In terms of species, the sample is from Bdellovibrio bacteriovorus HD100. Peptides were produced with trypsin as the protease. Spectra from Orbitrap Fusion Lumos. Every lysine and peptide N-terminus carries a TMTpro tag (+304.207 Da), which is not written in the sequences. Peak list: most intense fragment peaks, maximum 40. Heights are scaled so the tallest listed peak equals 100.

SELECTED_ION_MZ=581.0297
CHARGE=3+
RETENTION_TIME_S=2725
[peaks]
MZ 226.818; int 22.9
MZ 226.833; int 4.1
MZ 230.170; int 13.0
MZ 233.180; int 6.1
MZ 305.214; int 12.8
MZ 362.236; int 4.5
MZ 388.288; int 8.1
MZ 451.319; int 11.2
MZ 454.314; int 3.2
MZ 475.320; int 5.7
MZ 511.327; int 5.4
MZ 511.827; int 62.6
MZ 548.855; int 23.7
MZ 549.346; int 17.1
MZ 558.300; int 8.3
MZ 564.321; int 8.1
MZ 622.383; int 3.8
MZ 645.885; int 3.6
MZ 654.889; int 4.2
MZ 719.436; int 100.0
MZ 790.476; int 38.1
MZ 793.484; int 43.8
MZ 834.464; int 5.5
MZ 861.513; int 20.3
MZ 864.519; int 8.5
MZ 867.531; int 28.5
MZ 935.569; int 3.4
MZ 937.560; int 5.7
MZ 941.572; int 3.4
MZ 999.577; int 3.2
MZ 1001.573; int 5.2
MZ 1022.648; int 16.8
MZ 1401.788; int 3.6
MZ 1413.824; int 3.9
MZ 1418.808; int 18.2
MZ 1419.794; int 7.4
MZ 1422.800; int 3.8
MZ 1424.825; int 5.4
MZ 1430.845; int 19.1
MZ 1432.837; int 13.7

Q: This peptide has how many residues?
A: 8 residues in total.

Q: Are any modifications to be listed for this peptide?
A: No modifications to list.

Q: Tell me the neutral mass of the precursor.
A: Using (m/z − 1.00728) × 3, the mass is 1740.067 Da.

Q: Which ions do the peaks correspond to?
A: {"451.319": "y1 +K", "622.383": "y3 +GN", "719.436": "y4 +P", "834.464": "y5 +D", "362.236": "b1 +G", "475.320": "b2 +L", "454.314": "b3(2+) +K", "1022.648": "b4 +D", "511.827": "b4(2+)", "645.885": "b7(2+) +PGN", "305.214": "intact tag"}

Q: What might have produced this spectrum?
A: GLKDPGNK (95%)

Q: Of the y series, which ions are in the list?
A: y1, y3, y4 and y5.

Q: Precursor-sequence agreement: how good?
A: The theoretical m/z is 581.0311, which gives an error of -2.5 ppm.